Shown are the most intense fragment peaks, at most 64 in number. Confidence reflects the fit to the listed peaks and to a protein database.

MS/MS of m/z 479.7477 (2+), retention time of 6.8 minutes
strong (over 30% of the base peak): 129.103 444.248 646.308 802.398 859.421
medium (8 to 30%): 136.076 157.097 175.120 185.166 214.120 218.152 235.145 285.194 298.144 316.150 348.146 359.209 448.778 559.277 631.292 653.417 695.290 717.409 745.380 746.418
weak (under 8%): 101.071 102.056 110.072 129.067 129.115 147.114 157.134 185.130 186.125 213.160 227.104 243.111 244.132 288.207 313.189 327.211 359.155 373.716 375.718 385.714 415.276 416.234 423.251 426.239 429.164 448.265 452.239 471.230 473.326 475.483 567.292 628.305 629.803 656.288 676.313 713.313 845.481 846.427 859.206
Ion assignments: 147.114 -> y1, 218.152 -> y2, 444.248 -> y4, 559.277 -> y5, 646.308 -> y6, 745.380 -> y7, 802.398 -> y8, 859.421 -> y9, 157.097 -> b2, 214.120 -> b3, 313.189 -> b4, 426.239 -> y4-H2O, 129.103 -> a2, 186.125 -> a3, 285.194 -> a4, 471.230 -> prec-NH3++, 227.104 -> internal-PE, 244.132 -> internal-GVS, 298.144 -> internal-PEA, 429.164 -> internal-SDPE, 102.056 -> Imm-E
Likeliest peptide: VGGVSDPEAK (very strong, 99%)
Mods: none; Theoretical neutral mass: 957.4767 Da; Precursor error: +4.3 ppm; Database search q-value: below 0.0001

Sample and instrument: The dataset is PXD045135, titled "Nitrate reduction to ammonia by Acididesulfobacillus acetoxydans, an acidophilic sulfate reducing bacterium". Sampled organism(s): Acididesulfobacillus acetoxydans. The protein sample was treated with trypsin for digestion. The measurements used Orbitrap Exploris 480 as the mass spectrometer and HCD for fragmentation.